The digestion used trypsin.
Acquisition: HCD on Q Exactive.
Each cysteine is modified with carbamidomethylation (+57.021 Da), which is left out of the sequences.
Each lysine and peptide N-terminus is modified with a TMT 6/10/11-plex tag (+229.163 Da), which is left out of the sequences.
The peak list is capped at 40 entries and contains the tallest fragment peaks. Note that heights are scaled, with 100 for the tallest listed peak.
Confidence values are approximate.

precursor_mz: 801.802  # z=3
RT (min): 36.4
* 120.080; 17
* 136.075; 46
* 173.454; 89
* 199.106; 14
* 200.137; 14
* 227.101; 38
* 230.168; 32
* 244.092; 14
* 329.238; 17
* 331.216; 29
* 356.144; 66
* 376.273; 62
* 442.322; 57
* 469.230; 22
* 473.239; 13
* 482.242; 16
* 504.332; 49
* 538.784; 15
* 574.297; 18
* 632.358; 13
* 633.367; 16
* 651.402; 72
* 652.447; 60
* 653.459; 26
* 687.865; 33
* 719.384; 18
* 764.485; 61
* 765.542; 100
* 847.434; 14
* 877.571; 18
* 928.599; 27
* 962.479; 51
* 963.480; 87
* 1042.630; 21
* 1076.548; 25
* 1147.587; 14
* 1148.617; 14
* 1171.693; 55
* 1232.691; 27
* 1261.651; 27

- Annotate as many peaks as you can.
  376.273 is y1 | 504.332 is y2 | 651.402 is y3 | 764.485 is y4 | 877.571 is y5 | 1232.691 is y8 | 329.238 is b1 | 442.322 is b2 | 652.447 is b4 | 765.542 is b5 | 928.599 is b6 | 1042.630 is b7 | 1171.693 is b8 | 199.106 is internal-EP-CO | 227.101 is internal-EP | 244.092 is internal-NE | 356.144 is internal-EPE | 469.230 is internal-PEEI | 120.080 is immonium F | 136.075 is immonium Y | 230.168 is intact tag

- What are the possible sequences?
  VIPLIYNEPEEILFQK, 99%

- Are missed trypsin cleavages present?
  Zero missed sites.

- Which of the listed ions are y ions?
  y1, y2, y3, y4, y5 and y8.

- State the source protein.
  Probable gamma-glutamyl hydrolase 3 (GGH3, Q9ZV85), residues 105 to 120 (other genes whose proteins hold it: 2).

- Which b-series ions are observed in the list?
  b1, b2, b4, b5, b6, b7 and b8.